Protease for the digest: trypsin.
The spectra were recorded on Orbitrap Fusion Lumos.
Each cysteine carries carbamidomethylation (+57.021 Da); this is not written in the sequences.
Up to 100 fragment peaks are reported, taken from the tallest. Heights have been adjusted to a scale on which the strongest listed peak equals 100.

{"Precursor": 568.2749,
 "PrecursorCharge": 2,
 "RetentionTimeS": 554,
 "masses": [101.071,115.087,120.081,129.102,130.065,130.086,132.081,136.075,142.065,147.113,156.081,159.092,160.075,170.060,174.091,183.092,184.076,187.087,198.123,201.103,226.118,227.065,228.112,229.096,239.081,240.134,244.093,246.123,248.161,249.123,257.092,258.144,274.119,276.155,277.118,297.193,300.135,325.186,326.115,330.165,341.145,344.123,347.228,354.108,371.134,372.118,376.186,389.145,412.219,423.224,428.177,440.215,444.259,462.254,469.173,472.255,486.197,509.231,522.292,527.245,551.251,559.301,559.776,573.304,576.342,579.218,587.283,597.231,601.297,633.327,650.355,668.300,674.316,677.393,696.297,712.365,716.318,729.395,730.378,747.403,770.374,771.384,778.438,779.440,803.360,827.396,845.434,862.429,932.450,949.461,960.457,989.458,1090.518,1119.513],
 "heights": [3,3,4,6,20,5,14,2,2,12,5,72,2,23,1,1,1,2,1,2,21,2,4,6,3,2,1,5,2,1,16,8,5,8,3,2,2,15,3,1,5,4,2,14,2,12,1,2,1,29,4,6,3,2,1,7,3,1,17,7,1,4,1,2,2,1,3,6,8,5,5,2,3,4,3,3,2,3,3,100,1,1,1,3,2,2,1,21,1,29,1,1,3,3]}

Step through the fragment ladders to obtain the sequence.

The precursor at m/z 568.2749, charge 2+, has a neutral mass of 1134.535 Da.

y ions, from the C-terminus, starting at water plus a proton (19.018):
y1 147.113: +128.095 = K
y2 276.155: +129.042 = E
y3 423.224: +147.069 = F
y4 522.292: +99.068 = V
y5 650.355: +128.063 = Q
y6 747.403: +97.048 = P
y7 862.429: +115.026 = D
y8 949.461: +87.032 = S
Remainder from the last y ion to MH+: 186.08 = W

b series, read from the N-terminus, beginning at a proton (1.007):
b2 274.119: +273.112 = tentatively C(+57.02) + L/I, or S + W, order unknown
b3 389.145: +115.026 = D
b4 486.197: +97.052 = P

Peptide matched to the spectrum: WSDPQVFEK, computed mass 1134.535 Da.

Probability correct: 99%
Fragment assignments: y_6 747.403, immonium W 159.092, y_8 949.461, y_3 423.224, int. PQ 226.118, y_7 862.429, y_4 522.292, int. PQV 325.186, y_1 147.113, y_2-H2O 258.144, int. PQVFE 601.297, y_2 276.155, int. PQVF 472.255, y_1-H2O 129.102, b_5-NH3 597.231, int. DPQV 440.215, y_1-NH3 130.086, int. DPQ 341.145, y_5-NH3 633.327, b_2 274.119, a_2 246.123, y_5 650.355, int. SDPQ 428.177, immonium F 120.081, b_6-NH3 696.297, b_4 486.197, y_6-H2O 729.395, immonium Q 101.071, int. FE 277.118, y_6-NH3 730.378, b_3-H2O 371.134, b_3 389.145, int. PQ-CO 198.123, int. FE-CO 249.123, int. VFE 376.186